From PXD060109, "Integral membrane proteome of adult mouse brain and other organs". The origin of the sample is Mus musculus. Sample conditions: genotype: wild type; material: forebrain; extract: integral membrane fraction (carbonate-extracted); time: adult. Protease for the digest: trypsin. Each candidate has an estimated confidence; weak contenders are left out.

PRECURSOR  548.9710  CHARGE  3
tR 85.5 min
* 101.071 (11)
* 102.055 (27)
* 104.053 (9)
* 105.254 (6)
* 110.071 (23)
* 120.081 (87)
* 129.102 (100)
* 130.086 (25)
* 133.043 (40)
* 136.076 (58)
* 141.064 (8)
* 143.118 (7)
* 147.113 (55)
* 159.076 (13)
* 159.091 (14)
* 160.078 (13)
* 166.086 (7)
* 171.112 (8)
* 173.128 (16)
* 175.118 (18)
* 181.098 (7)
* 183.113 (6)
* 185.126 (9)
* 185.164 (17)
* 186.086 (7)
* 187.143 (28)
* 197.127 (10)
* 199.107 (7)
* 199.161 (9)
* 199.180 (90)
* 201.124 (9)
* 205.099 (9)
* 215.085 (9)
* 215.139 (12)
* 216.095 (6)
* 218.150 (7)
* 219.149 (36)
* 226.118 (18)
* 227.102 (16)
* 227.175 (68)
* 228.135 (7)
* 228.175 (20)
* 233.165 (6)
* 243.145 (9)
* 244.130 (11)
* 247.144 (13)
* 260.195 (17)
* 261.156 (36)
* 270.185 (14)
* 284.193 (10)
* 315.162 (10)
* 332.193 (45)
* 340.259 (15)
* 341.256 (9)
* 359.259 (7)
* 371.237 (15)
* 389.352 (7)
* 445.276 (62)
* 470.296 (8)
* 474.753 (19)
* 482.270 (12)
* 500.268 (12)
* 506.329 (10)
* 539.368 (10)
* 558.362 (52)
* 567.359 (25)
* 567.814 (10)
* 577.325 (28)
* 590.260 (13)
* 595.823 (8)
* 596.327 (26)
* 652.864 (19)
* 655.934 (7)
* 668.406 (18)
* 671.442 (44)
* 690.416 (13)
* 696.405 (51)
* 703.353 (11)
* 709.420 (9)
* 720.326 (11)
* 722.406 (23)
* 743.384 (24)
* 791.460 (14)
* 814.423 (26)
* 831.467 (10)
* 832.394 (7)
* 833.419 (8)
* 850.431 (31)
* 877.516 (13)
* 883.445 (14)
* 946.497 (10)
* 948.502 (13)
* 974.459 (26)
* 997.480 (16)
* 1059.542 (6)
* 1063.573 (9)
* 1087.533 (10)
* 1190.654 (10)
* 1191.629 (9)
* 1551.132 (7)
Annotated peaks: 147.11 y1; 261.16 y2; 332.19 y3; 445.28 y4; 558.36 y5; 671.44 y6; 831.47 y7; 228.18 b2; 341.26 b3; 470.30 b4; 743.38 b7; 814.42 b8; 974.46 b9; 1087.53 b10; 129.10 y1-H2O; 130.09 y1-NH3; 243.15 y2-H2O; 244.13 y2-NH3; 315.16 y3-NH3; 500.27 y9-H2O 2+; 1059.54 a10; 340.26 int(LIL); 102.06 imm. E; 133.04 imm. C(cam)
Suggested sequence: VKIESADAC[Carbamidomethyl]LILANK
Reliability: 99%
PTMs: carbamidomethylation on C9; Molecular formula: C71H125N19O23S; Theoretical neutral mass: 1643.8916 Da; Backbone bonds with an ion: 11 of 14; Protein: Calcium-activated potassium channel subunit alpha-1 (Kcnma1, Q08460); Organism: Mus musculus; Measured neutral mass: 1643.891 Da; Order taken from the database: V1-K2, S5-D7